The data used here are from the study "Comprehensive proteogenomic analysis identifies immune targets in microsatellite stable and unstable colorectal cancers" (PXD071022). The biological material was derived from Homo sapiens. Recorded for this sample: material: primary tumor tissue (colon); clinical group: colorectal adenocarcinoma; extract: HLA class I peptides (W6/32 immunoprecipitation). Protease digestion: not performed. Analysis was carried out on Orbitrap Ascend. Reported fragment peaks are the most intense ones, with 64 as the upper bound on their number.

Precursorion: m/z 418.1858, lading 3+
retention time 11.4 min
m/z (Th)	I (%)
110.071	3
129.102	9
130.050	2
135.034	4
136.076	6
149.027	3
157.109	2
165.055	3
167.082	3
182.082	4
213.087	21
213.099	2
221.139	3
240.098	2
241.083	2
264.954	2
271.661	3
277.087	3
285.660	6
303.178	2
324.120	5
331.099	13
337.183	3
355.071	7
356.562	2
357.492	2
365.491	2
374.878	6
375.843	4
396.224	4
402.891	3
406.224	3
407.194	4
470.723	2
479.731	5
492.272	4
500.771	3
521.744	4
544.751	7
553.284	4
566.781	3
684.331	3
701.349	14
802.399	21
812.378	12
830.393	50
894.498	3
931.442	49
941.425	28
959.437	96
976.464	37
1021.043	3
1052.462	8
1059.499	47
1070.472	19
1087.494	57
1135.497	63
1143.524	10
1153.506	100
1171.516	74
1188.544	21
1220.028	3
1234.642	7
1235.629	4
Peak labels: 221.139: b3²⁺, 285.660: b4²⁺, 701.349: b5, 830.393: b6, 959.437: b7, 1087.494: b8, 277.087: y2-NH3, 553.284: b4-NH3, 684.331: b5-NH3, 812.378: b6-H2O, 941.425: b7-H2O, 1070.472: b8-NH3, 802.399: a6, 931.442: a7, 1059.499: a8
Candidate: RQREMEEQM[Oxidation], probability 99%
PTMs: oxidation on M9; Calculated monoisotopic mass: 1251.5336 Da; Mass error: +1.6 ppm; Intensity explained: 46%; From protein: Splicing factor, proline- and glutamine-rich (SFPQ, P23246); Measured neutral mass: 1251.536 Da; Residues the ladder does not order: R1-R3